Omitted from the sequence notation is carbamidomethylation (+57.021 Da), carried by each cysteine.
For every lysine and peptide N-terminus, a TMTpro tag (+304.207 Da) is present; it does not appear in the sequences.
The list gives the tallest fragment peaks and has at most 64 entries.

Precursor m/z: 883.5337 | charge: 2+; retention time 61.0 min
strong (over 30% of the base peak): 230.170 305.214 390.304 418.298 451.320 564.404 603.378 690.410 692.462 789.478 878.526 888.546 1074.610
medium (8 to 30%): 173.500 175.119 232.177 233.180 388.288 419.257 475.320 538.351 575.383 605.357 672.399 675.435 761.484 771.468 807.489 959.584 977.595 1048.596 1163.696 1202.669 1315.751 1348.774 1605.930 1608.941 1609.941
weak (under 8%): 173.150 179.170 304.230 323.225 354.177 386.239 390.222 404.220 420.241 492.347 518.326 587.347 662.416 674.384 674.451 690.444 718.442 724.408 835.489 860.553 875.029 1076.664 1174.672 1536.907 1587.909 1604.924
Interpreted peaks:
- 451.32: y(1)
- 564.40: y(2)
- 692.46: y(3)
- 807.49: y(4)
- 878.53: y(5)
- 977.60: y(6)
- 1076.66: y(7)
- 1163.70: y(8)
- 1348.77: y(10)
- 418.30: b(1)
- 475.32: b(2)
- 603.38: b(3)
- 690.41: b(4)
- 789.48: b(5)
- 888.55: b(6)
- 959.58: b(7)
- 1074.61: b(8)
- 1202.67: b(9)
- 1315.75: b(10)
- 674.45: y(3)-H2O
- 675.44: y(3)-NH3
- 672.40: b(4)-H2O
- 771.47: b(5)-H2O
- 390.30: a(1)
- 575.38: a(3)
- 662.42: a(4)
- 761.48: a(5)
- 860.55: a(6)
- 1174.67: a(9)
- 875.03: precursor-NH3++
- 305.21: cleaved tag
Candidates, best first:
1. LGQSVVADQLK: 99%
Mods: only the fixed ones
Formula: C66[13C]14H138N16[15N]4O23
Theoretical neutral mass: 1765.0595 Da
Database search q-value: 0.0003
Order not shown by the fragments: none

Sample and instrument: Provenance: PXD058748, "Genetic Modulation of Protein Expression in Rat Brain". Biological source: Rattus norvegicus. The sample: material: whole brain. The proteins underwent trypsin digestion. Recorded with HCD fragmentation (instrument: Orbitrap Fusion).